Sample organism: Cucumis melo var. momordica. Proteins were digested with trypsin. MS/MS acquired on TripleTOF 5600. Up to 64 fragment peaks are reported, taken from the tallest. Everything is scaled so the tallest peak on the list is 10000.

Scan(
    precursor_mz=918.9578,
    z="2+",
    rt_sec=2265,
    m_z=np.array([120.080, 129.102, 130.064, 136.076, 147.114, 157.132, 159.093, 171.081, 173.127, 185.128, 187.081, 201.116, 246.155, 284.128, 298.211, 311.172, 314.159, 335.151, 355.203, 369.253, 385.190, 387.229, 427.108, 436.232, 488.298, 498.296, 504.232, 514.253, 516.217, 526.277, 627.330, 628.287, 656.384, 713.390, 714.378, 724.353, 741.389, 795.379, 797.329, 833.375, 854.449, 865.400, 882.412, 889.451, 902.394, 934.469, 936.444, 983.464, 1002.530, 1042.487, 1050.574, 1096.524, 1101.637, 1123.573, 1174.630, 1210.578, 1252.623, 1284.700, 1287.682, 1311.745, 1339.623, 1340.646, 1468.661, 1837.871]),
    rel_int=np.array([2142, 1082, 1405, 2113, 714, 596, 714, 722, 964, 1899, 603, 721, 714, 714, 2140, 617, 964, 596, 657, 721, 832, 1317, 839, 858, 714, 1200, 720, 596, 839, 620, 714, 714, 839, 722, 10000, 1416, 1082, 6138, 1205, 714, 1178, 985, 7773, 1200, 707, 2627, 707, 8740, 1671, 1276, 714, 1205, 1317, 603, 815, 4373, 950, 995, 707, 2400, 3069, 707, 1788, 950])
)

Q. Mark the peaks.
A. y3 (436.23), y6 (795.38), y7 (882.41), y8 (983.46), y9 (1096.52), y10 (1210.58), y11 (1339.62), y12 (1468.66), b2 (185.13), b3 (298.21), b4 (369.25), b5 (498.30), b6 (627.33), b7 (741.39), b8 (854.45), y7-NH3 (865.40), b7-NH3 (724.35), a2 (157.13), F immonium (120.08)

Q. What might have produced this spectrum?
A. AIIAEENLTSPFDFNR (99%)

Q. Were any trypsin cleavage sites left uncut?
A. Missed cleavages: none.

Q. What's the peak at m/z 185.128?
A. m/z 185.128 is identified as b2, representing the first 2 residues (AI), charge 1+.

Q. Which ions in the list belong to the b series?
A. b2, b3, b4, b5, b6, b7 and b8.

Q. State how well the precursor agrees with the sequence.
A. The calculated m/z is 918.9600, so the error is -2.4 ppm.